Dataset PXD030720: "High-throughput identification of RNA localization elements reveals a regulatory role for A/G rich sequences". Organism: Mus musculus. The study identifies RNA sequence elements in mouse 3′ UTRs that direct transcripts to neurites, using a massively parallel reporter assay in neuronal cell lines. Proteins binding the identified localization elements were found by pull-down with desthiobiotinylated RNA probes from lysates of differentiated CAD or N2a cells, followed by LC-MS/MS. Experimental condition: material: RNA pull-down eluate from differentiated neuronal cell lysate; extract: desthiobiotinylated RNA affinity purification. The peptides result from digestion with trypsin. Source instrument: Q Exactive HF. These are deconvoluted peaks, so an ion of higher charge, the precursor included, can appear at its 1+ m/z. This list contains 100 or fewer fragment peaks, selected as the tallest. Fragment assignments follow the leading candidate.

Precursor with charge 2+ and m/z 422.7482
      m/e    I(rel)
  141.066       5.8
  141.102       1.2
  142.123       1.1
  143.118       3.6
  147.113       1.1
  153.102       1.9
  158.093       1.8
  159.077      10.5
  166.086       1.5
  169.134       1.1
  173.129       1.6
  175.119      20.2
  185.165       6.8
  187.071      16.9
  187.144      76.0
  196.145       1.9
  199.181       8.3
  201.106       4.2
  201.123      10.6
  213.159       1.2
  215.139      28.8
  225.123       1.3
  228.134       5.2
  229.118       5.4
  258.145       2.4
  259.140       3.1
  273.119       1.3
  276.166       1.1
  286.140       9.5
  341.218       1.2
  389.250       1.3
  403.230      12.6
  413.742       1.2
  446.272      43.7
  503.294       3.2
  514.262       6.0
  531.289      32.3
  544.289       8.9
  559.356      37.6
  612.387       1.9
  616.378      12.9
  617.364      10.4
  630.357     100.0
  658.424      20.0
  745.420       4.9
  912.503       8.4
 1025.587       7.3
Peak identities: y1 (175.119), y2 (276.166), y3 (389.250), y4 (446.272), y5 (559.356), y6 (658.424), b2 (187.071), b3 (286.140), y1-NH3 (158.093), y2-NH3 (259.140), a2 (159.077), a3 (258.145), parent-H2O^2 (413.742)
Top candidate: GEVLGITR [99%]
Molecular formula: C36H65N11O12; Calculated monoisotopic mass: 843.4814 Da; Error: +0.5 ppm; Explained intensity: 31%; Bond coverage: 6 of 7; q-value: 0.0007; From protein: DNA-directed RNA polymerase subunit (Polr3a, B2RXC6); Protein positions: 1298-1305; Stretches of unproven order: G1-E2